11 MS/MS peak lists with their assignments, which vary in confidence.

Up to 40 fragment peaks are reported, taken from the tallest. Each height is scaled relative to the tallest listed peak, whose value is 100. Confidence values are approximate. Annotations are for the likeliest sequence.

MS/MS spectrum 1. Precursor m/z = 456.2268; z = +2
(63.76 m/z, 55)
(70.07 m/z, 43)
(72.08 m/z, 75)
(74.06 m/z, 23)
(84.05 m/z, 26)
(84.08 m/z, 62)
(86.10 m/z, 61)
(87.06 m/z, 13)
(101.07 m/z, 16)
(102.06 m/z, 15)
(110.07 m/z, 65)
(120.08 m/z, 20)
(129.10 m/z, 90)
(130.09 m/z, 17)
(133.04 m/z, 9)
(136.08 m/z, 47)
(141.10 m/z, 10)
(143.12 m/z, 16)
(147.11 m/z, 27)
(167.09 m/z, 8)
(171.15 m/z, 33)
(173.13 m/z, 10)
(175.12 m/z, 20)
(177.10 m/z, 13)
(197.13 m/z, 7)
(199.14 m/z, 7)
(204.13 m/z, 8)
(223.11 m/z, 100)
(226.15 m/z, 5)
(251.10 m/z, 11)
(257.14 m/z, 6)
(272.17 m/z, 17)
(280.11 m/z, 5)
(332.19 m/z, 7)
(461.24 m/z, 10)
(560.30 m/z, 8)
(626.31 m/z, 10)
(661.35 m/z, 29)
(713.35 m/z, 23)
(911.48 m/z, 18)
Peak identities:
147.11 → y(1)+
332.19 → y(3)+
461.24 → y(4)+
560.30 → y(5)+
661.35 → y(6)+
251.10 → b(2)+
129.10 → y(1)-H2O+
130.09 → y(1)-NH3+
223.11 → a(2)+
72.08 → immonium V
74.06 → immonium T
84.05 → immonium E-H2O
84.08 → immonium K-NH3
87.06 → immonium N
102.06 → immonium E
136.08 → immonium Y
Hits: {"SYTVENAK": "probable"}
Modified residues: none; Calculated mass: 910.4396 Da; Bond coverage: 5 of 7; Observed mass: 910.439 Da; Peptide ends: one end was not made by the enzyme

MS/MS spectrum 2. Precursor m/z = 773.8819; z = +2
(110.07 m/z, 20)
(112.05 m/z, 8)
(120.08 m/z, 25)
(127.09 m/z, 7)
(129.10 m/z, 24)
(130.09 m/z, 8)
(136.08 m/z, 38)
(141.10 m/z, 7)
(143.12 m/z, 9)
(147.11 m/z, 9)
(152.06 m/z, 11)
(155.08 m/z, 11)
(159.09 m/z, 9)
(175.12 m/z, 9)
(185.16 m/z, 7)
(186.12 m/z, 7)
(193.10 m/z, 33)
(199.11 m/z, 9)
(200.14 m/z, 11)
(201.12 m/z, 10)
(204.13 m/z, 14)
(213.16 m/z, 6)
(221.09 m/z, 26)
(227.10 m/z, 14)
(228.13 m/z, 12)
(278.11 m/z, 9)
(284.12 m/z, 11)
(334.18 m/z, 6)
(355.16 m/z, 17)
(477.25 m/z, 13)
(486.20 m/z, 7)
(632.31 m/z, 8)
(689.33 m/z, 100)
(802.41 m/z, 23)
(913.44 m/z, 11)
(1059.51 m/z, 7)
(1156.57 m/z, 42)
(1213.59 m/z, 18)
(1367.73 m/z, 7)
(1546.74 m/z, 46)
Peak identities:
147.11 → y(1)+
689.33 → y(5)+
802.41 → y(6)+
1059.51 → y(8)+
1156.57 → y(9)+
1213.59 → y(10)+
221.09 → b(2)+
334.18 → b(3)+
129.10 → y(1)-H2O+
130.09 → y(1)-NH3+
913.44 → y(7)-NH3+
193.10 → a(2)+
127.09 → internal GP-CO
155.08 → internal GP
199.11 → internal PE-CO
227.10 → internal PE
284.12 → internal GPE
355.16 → internal PEQ
136.08 → immonium Y
Hits: {"GYLGPEQLPD(cam)C(cam)LK": "outside chance", "GYLGPEQLPDC(cam)LK(cam)": "outside chance"}
Observed mass: 1545.749 Da

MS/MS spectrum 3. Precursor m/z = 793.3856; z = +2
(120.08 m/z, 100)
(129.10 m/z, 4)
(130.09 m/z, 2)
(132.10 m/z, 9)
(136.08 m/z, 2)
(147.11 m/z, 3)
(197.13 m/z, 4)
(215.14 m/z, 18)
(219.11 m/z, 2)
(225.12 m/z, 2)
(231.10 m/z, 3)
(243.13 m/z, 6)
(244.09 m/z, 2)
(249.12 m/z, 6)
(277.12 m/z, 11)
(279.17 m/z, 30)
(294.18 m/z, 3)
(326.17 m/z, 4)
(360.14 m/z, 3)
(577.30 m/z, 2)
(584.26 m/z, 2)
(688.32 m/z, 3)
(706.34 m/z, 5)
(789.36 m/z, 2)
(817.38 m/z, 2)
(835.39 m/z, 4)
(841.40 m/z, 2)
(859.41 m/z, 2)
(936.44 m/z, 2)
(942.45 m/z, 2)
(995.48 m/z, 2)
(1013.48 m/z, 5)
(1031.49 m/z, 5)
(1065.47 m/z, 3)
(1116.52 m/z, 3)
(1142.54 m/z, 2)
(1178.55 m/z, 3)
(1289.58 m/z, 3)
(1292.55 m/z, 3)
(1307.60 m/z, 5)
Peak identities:
132.10 → y(1)+
279.17 → y(2)+
243.13 → b(2)+
859.41 → b(7)+
1031.49 → b(9)+
1178.55 → b(10)+
1307.60 → b(11)+
225.12 → b(2)-H2O+
326.17 → b(3)-H2O+
942.45 → b(8)-H2O+
1013.48 → b(9)-H2O+
1289.58 → b(11)-H2O+
215.14 → a(2)+
219.11 → internal AF
231.10 → internal TE
249.12 → internal FE-CO
277.12 → internal FE
360.14 → internal TEE
120.08 → immonium F
Hits: {"ELTEEKETAFEFL": "secure"}
Modified residues: none; Calculated mass: 1584.7559 Da; Bond coverage: 6 of 12; Observed mass: 1584.757 Da; Peptide ends: one end was not made by the enzyme

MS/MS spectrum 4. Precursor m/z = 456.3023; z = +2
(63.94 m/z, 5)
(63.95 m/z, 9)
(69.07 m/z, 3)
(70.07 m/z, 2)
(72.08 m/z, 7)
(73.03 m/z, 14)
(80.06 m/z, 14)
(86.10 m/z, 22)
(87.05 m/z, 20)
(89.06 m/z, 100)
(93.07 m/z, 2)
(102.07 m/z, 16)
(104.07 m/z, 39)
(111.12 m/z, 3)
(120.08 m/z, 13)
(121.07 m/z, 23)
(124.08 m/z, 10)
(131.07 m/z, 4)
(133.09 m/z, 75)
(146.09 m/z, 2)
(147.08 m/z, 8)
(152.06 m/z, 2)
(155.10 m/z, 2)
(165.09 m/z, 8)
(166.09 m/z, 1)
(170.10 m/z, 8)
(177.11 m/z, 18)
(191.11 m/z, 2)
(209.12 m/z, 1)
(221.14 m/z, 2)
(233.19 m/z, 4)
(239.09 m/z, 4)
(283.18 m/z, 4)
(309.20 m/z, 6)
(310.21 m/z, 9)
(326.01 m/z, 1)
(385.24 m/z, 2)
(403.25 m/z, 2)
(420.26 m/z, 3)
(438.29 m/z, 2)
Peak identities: none
Hits: no peptide assigned
Observed mass: 910.590 Da

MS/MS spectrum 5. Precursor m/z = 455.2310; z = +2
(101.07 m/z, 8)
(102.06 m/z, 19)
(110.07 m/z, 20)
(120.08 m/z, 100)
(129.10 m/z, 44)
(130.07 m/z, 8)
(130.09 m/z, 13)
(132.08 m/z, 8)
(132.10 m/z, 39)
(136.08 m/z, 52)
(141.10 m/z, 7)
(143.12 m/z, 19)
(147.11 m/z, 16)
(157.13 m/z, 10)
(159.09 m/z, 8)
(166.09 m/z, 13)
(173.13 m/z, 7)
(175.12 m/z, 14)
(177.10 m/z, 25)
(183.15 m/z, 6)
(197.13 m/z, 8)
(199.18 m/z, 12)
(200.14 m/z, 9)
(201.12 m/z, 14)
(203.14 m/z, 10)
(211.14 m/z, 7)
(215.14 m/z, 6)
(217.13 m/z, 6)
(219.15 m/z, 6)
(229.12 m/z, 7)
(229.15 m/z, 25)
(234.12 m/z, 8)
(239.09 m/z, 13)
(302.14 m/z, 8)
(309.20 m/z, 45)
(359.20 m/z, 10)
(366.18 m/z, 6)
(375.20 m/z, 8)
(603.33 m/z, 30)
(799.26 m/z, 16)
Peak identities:
132.10 → y(1)+
203.14 → y(2)+
302.14 → b(3)+
102.06 → immonium E
136.08 → immonium Y
Hits: {"TEAYLEAI": "uncertain"}
Observed mass: 908.447 Da

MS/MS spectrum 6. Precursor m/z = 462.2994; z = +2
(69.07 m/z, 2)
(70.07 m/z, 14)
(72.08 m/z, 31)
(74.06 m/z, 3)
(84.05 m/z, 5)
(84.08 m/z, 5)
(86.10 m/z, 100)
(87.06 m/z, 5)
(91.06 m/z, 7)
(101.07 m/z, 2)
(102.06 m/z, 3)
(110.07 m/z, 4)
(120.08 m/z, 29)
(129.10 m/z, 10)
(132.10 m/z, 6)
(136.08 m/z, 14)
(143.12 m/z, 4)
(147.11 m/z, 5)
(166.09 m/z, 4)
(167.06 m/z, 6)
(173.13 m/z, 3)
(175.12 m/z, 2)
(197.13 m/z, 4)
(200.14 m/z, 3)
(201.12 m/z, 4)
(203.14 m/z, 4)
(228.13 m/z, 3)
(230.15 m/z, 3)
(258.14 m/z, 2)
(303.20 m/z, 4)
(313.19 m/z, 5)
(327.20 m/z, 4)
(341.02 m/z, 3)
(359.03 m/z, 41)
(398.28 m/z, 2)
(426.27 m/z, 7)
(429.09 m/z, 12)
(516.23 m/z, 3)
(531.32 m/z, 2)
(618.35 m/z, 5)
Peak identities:
203.14 → y(2)+
313.19 → b(3)+
426.27 → b(4)+
398.28 → a(4)+
197.13 → internal VP
200.14 → internal NI-CO
228.13 → internal NI
327.20 → internal VNI
70.07 → immonium P
72.08 → immonium V
86.10 → immonium L/I
87.06 → immonium N
Hits: {"VVNIVPVIA": "outside chance"}
Observed mass: 922.584 Da

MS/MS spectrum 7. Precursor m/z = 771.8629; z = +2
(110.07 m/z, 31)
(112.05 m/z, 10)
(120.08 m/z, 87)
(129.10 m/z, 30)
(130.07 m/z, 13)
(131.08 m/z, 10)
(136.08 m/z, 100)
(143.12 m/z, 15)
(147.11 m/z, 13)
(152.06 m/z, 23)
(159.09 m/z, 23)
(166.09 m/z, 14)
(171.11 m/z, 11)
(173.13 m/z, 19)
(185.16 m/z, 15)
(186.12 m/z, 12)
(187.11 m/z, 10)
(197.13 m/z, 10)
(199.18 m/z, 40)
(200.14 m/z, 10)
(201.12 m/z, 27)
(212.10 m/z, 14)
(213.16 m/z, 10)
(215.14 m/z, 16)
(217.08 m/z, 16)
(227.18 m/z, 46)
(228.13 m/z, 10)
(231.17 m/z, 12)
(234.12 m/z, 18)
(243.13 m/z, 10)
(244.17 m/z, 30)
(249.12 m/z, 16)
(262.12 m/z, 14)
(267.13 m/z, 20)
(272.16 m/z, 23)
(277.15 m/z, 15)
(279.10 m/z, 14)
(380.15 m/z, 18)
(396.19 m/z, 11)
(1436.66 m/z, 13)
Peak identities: none
Hits: none found
Observed mass: 1541.711 Da

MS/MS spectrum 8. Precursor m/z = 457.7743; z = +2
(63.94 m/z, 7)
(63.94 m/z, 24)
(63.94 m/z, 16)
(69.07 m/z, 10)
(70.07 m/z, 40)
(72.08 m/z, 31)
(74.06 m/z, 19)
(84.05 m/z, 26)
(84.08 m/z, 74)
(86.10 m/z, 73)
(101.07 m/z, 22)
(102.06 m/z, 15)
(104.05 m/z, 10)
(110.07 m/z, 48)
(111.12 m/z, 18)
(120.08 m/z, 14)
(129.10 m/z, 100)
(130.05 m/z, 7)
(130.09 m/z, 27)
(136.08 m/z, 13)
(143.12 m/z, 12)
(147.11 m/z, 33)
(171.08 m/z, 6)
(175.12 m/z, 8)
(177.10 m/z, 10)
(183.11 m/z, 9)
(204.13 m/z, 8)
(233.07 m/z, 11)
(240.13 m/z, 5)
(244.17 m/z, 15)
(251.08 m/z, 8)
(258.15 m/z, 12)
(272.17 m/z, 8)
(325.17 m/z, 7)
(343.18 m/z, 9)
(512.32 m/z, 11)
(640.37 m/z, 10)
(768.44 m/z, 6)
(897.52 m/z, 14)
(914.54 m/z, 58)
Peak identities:
147.11 → y(1)+
512.32 → b(4)+
640.37 → b(5)+
768.44 → b(6)+
129.10 → y(1)-H2O+
130.09 → y(1)-NH3+
258.15 → y(2)-NH3+
914.54 → precursor+
84.05 → immonium E-H2O
84.08 → immonium K-NH3
86.10 → immonium L/I
101.07 → immonium Q
102.06 → immonium E
Hits: {"LRLEQQK": "uncertain"}
Observed mass: 913.534 Da

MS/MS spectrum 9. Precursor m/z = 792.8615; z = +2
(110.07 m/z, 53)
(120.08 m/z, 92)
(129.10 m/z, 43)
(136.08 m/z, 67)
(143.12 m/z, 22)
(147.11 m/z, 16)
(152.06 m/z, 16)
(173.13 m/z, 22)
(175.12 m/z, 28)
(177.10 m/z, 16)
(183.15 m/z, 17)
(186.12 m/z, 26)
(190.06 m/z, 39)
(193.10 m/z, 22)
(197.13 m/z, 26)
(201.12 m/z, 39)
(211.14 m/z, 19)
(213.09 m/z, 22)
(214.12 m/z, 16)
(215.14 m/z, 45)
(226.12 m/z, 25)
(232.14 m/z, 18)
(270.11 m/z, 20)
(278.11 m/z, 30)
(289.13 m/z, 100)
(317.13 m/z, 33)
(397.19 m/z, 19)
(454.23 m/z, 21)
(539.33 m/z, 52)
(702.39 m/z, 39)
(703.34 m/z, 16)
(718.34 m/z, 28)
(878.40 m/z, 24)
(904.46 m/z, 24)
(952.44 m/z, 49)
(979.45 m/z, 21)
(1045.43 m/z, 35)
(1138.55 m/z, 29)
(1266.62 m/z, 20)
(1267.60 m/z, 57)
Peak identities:
175.12 → y(1)+
878.40 → y(7)+
979.45 → y(8)+
215.14 → a(2)+
120.08 → immonium F
Hits: {"EITDFTTASEWER": "uncertain"}
Observed mass: 1583.708 Da

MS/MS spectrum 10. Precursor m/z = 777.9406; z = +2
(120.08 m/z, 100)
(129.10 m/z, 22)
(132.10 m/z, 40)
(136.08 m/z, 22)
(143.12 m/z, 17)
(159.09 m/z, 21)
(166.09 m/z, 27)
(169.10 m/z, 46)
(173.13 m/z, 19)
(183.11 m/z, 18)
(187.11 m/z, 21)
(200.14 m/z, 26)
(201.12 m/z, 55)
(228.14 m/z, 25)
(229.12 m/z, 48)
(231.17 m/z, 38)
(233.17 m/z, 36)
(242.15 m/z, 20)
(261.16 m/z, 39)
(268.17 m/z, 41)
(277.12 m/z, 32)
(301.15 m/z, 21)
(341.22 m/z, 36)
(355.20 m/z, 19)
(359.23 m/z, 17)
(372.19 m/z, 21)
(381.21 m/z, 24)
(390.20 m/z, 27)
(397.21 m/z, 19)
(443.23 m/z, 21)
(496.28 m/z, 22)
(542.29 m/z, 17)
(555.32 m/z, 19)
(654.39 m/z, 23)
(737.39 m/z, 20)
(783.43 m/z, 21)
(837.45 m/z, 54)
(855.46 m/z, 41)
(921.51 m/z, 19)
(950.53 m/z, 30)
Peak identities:
132.10 → y(1)+
231.17 → y(2)+
359.23 → y(3)+
229.12 → b(2)+
397.21 → b(4)+
496.28 → b(5)+
783.43 → b(8)+
341.22 → y(3)-H2O+
201.12 → a(2)+
268.17 → internal PAV
355.20 → internal PAVS
443.23 → internal NSIQ
555.32 → internal PAVSSI
Hits: {"VEPAVSSIVNSIQVL": "secure"}
Modified residues: none; Calculated mass: 1553.8665 Da; Bond coverage: 7 of 14; Observed mass: 1553.867 Da; Peptide ends: one end was not made by the enzyme

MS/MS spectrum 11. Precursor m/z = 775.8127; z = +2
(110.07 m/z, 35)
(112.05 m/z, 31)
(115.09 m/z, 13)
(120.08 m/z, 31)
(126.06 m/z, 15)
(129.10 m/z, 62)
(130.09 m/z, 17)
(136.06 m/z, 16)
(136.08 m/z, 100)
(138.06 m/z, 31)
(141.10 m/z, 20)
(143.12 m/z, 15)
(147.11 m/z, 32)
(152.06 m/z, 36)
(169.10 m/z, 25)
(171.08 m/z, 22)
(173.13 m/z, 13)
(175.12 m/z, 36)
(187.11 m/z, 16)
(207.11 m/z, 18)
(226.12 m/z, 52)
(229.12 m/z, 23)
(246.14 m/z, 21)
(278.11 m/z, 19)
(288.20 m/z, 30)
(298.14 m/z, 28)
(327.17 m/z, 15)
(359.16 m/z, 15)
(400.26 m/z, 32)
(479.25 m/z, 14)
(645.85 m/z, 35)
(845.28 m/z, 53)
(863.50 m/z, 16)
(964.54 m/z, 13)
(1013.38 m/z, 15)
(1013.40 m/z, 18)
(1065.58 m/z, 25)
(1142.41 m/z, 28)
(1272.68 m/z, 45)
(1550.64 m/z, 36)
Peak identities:
246.14 → y(2)+
845.28 → b(9)+
1013.38 → b(11)+
1142.41 → b(12)+
229.12 → y(2)-NH3+
298.14 → internal PAE
110.07 → immonium H
136.08 → immonium Y
Hits: {"GSHC(cam)SGSGDPAEYNL": "probable"}
Modified residues: carbamidomethylation on C4; Calculated mass: 1549.6103 Da; Bond coverage: 4 of 14; Observed mass: 1549.611 Da; Peptide ends: one end was not made by the enzyme

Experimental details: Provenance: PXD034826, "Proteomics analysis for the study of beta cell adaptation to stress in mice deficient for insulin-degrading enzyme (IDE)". Sample: Mus musculus. Peptides were generated by digestion with trypsin. Mass spectrometer used: timsTOF. The peak lists were processed by MaxQuant, which moves fragments of known charge to their 1+ m/z.